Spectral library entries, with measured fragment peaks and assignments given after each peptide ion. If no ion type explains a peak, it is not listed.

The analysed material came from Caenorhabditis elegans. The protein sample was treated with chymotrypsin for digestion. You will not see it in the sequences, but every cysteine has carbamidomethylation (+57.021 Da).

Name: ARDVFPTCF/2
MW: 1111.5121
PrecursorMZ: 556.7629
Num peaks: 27
120.081 48 F immonium
133.043 31 C(cam) immonium
166.086 44 y1
211.119 6 b2-17
228.146 3 b2
308.107 15 y2-18
326.117 36 y2
326.146 5 b3-17
341.128 9 int PTC-18
359.139 3 int PTC
371.206 4 int RDV
414.246 8 a4
425.215 6 b4-17
427.165 2 y3
442.241 21 b4
506.208 2 y4-18
524.218 9 y4
561.315 47 a5
572.285 4 b5-17
589.310 100 b5
658.368 2 a6
686.362 3 b6
759.415 25 a7
769.400 42 b7-18
787.411 25 b7
919.446 15 a8
947.441 7 b8
Certainty: 99%

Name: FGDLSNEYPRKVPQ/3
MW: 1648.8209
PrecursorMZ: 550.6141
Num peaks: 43
136.075 4 Y immonium
147.077 12 y1
173.056 1 int GD
173.128 1 int LS-28
177.102 14 a2
183.113 1 int LS-18
197.129 1 int VP
201.124 15 int LS
202.083 4 int SN
205.097 17 b2
216.098 1 int NE-28
227.103 7 y2-17
229.119 5 int DL
244.093 3 int NE
244.130 100 y2
286.140 5 int GDL
316.150 1 int DLS
320.124 26 b3
331.125 6 int SNE
343.198 2 y3
362.727 1 y6(2+)
373.173 3 int GDLS
382.256 3 int PRK
407.157 1 int NEY
435.747 1 y7-17(2+)
481.326 2 int PRKV
508.782 3 y8(2+)
578.379 4 int PRKVP
627.394 2 y5
707.422 4 y6-17
724.448 35 y6
887.510 28 y7
998.543 3 y8-18
1016.554 14 y8
1113.569 4 y9-17
1130.595 19 y9
1200.606 8 y10-17
1217.629 39 y10
1313.689 2 y11-17
1330.714 13 y11
1445.741 10 y12
1484.752 2 y13-18
1502.762 22 y13
Certainty: 99%

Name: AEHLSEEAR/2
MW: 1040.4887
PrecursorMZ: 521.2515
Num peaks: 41
102.055 2 E immonium
110.071 35 H immonium
112.087 2 R-17 immonium
158.093 4 y1-17
173.092 10 a2
175.119 10 y1
201.087 4 b2
217.082 2 int SE
223.156 21 int HL-28
229.130 4 y2-17
246.156 31 y2
249.099 8 int EH-18
251.150 19 int HL
267.109 9 int EH
310.151 1 a3
320.136 15 b3-18
338.146 46 b3
338.183 1 int HLS
346.125 3 int SEE
358.173 1 y3-17
362.183 2 int EHL-18
375.199 9 y3
380.194 2 int EHL
417.162 2 int SEEA
423.236 4 a4
451.231 4 b4
459.209 1 int LSEE
504.241 8 y4
538.263 1 b5
573.263 4 y5-18
591.274 100 y5
649.298 1 b6-18
667.306 2 b6
686.346 5 y6-18
704.358 81 y6
796.348 2 b7
823.407 7 y7-18
824.391 2 y7-17
841.417 66 y7
952.449 5 y8-18
970.460 5 y8
Certainty: 99%